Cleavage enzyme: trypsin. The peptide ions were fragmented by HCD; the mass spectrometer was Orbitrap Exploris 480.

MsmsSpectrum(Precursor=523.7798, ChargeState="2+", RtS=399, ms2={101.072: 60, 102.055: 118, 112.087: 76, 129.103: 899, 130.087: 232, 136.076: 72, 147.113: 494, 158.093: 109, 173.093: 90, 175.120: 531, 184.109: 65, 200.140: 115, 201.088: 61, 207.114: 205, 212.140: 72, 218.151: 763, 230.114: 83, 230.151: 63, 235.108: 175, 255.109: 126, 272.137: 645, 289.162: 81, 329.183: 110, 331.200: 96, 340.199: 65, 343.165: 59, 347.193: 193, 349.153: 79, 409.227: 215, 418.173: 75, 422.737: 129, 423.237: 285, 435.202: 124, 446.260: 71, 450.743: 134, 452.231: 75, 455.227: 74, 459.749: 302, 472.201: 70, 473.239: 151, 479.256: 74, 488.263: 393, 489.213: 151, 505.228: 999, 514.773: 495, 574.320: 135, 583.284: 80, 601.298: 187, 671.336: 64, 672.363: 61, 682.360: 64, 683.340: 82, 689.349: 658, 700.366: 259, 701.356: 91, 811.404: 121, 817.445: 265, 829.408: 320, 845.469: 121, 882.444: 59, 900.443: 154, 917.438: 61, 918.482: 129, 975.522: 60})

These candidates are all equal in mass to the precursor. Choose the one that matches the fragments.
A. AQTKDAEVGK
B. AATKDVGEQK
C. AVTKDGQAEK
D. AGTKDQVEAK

D
Matching b and y ions: 4 for A, 4 for B, 6 for C and 18 for D.

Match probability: 0.99
Annotated peaks:
101.072: a2
102.055: imm. E
129.103: y1-H2O
130.087: y1-NH3
147.113: y1
173.093: internal EA-CO
200.140: y2-H2O
201.088: internal EA
212.140: internal TK-H2O
218.151: y2
230.114: b3
230.151: internal TK
329.183: y3-H2O
340.199: b4-H2O
343.165: internal DQV
347.193: y3
409.227: y7++
446.260: y4
450.743: y8-H2O++
455.227: b5-H2O
459.749: y8++
473.239: b5
479.256: y9-H2O++
488.263: y9++
514.773: precursor-H2O++
574.320: y5
583.284: b6-H2O
601.298: b6
671.336: y6-H2O
682.360: b7-H2O
683.340: b7-NH3
689.349: y6
700.366: b7
811.404: b8-H2O
817.445: y7
829.408: b8
882.444: b9-H2O
900.443: b9
918.482: y8
975.522: y9